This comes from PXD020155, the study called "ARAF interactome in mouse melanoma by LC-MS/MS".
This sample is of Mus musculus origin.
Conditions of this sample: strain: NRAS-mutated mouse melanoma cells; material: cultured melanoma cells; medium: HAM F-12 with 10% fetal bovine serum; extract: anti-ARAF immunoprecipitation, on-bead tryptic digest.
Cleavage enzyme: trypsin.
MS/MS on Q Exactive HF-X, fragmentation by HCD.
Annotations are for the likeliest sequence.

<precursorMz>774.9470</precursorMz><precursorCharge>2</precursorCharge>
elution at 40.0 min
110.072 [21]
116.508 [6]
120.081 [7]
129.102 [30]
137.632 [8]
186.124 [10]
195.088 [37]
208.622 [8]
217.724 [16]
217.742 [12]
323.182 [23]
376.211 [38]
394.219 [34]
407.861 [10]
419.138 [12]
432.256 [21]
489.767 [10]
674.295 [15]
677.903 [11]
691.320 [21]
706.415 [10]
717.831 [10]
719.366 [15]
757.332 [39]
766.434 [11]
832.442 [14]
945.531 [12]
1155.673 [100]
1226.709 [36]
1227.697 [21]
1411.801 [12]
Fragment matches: 110.072 [H immonium], 186.124 [int. GK], 195.088 [b(2)], 323.182 [b(3)], 376.211 [b(4)-H2O], 394.219 [b(4)], 432.256 [y(4)], 677.903 [y(13)++], 706.415 [y(14)++], 719.366 [y(7)], 766.434 [precursor-NH3++], 832.442 [y(8)], 945.531 [y(9)], 1155.673 [y(11)], 1226.709 [y(12)]
Rank 1: HGKAPILIATDVASR - 99%
Intensity explained: 63%
Backbone bonds with an ion: 8 of 14
Protein: Probable ATP-dependent RNA helicase DDX5 (Ddx5, Q61656)
Measured neutral mass: 1547.879 Da